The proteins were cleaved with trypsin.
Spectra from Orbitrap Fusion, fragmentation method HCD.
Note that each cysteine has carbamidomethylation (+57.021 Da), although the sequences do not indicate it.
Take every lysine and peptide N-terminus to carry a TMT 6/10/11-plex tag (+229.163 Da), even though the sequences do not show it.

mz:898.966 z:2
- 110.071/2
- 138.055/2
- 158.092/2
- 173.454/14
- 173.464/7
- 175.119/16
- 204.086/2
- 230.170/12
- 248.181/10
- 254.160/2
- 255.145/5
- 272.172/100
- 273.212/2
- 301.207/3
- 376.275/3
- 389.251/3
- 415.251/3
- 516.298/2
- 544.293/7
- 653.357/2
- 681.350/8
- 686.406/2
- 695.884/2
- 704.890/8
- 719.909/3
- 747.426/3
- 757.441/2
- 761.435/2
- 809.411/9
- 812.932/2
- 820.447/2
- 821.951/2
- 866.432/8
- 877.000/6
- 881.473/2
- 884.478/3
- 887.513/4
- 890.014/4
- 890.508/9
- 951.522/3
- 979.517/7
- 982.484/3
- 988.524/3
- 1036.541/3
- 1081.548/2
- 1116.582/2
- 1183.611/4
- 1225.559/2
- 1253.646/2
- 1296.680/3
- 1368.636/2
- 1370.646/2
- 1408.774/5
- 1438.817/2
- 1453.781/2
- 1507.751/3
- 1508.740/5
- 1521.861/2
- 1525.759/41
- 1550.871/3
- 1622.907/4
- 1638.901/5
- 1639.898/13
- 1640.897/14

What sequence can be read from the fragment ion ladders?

The precursor, m/z 898.966 with charge state 2+, has neutral mass 1795.917 Da.

y ladder (C-terminus first), start = water + proton (19.018):
y1 175.119: +156.101 = R
y2 272.172: +97.053 = P
y 988.524: +716.352 = residues left unassigned
y 1116.582: +128.058 = Q
y 1253.646: +137.064 = H
What is left from the last y ion to MH+: 543.28 = residues left unassigned

b series | from N-terminus | start H+ (1.007):
b1 301.207: +300.200 = A with the terminal +229.16
b2 415.251: +114.044 = N
b3 544.293: +129.042 = E
b4 681.350: +137.057 = H
b5 809.411: +128.061 = Q
b6 866.432: +57.021 = G
b7 979.517: +113.085 = L/I
b8 1036.541: +57.024 = G
b9 1183.611: +147.070 = F
b10 1296.680: +113.069 = L/I
b12 1525.759: +229.079 = possibly D + N
Taking water and the last b ion from MH+ leaves 253.16 = possibly P + R

These steps get as far as ANEHQGLGFL[229.079]PR, leaving the gaps open. L is written for L/I.

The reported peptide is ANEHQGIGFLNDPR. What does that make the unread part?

229.079: ND, 229.070 by calculation
Total: 1795.917 Da calculated, 1795.917 Da from the precursor.

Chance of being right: 99%
Matched peaks:
272.17 y2
1525.76 b12
175.12 y1
230.17 whole tag
809.41 b5
866.43 b6
681.35 b4
544.29 b3
979.52 b7
255.15 y2-NH3
1508.74 b12-NH3
1183.61 b9
415.25 b2
951.52 a7
988.52 y9
1507.75 b12-H2O
301.21 b1
1036.54 b8
1296.68 b10
1116.58 y10
653.36 a4
110.07 immonium H
516.30 a3
273.21 a1
1253.65 y11
254.16 y2-H2O
158.09 y1-NH3